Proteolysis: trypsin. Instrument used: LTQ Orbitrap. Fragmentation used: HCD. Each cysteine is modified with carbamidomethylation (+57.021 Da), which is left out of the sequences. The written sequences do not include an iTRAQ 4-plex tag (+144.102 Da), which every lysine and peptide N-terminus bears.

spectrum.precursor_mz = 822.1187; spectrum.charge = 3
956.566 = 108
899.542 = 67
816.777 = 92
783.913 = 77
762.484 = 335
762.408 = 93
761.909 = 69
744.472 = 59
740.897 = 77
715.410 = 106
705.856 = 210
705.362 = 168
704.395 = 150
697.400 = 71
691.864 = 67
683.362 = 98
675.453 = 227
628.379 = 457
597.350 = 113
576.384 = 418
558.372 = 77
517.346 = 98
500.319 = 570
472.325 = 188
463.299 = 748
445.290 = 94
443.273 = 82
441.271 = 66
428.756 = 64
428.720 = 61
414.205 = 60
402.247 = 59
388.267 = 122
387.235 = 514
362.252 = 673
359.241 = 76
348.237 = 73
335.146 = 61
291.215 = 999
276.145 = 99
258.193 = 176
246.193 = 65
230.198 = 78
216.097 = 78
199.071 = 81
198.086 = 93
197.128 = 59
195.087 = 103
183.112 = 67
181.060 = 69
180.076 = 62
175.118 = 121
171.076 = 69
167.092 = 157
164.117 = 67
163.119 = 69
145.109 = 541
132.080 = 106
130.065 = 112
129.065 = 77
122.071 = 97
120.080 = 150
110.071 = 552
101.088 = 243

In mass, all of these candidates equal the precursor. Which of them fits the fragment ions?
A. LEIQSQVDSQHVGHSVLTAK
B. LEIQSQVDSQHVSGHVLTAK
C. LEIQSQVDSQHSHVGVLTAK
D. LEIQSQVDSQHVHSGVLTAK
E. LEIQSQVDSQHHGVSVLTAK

Answer: A

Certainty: 0.99
Marked peaks:
110.071 H immonium
145.109 whole tag
167.092 GH-CO internal
195.087 GH internal
198.086 QS-H2O internal
216.097 QS internal
230.198 a1
258.193 b1
291.215 y1
359.241 a2
362.252 y2
387.235 b2
441.271 y7-H2O++
445.290 y3-H2O
463.299 y3
472.325 a3
500.319 b3
558.372 y4-H2O
576.384 y4
628.379 b4
675.453 y5
697.400 b5-H2O
704.395 y12++
705.362 b11++
715.410 b5
744.472 y6-H2O
761.909 y13++
762.408 y13++ isotope
762.484 y6
899.542 y7
956.566 y8